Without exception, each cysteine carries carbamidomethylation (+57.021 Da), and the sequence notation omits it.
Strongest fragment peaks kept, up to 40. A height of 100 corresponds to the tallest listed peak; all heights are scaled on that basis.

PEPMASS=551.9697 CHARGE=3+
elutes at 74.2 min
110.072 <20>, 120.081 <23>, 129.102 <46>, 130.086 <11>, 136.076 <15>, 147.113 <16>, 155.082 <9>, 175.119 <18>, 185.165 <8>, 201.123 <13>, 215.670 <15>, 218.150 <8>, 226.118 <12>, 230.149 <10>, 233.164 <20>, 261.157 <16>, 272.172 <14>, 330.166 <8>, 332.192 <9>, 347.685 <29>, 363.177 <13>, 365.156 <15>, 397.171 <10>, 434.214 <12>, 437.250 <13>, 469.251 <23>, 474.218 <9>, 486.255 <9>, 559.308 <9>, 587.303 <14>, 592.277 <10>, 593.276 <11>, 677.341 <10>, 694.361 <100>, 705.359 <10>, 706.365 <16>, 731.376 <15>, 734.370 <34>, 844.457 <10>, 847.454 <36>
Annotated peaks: 147.11 (y1 +K), 332.19 (y3 +AN), 469.25 (y4 +H), 694.36 (y6 +PQ), 347.69 (y6^2+), 261.16 (b2 +LF), 734.37 (b6), 847.45 (b7 +I), 129.10 (y1-H2O), 130.09 (y1-NH3), 677.34 (y6-NH3), 233.16 (a2), 226.12 (internal-PQ), 230.15 (internal-TK), 363.18 (internal-PQH), 434.21 (internal-PQHA), 474.22 (internal-TKED), 486.26 (internal-KEDI), 110.07 (imm H), 120.08 (imm F)
Peptide call: LFTKEDIIPQHANK - 0.98
PTMs: none
Molecular formula: C75H120N20O22
Calculated monoisotopic mass: 1652.8886 Da
Precursor error: -0.8 ppm
Intensity explained: 65%
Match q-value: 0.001
Precursor neutral mass: 1652.887 Da
Order not shown by the fragments: L1-F2, T3-D6, P9-Q10, A12-N13

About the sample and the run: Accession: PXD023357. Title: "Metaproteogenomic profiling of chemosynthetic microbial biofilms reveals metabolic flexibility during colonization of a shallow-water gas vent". Recorded for this sample: organism: microbial mat metagenome (Epsilon- and Gammaproteobacteria); material: filamentous microbial biofilm; setting: shallow-water marine gas vent, about 3 m depth; extract: total protein, Laemmli buffer and urea, in-gel trypsin digest; method: label-free nanoLC-MS/MS, C18, Q Exactive HF, data-dependent acquisition. Proteolysis: trypsin.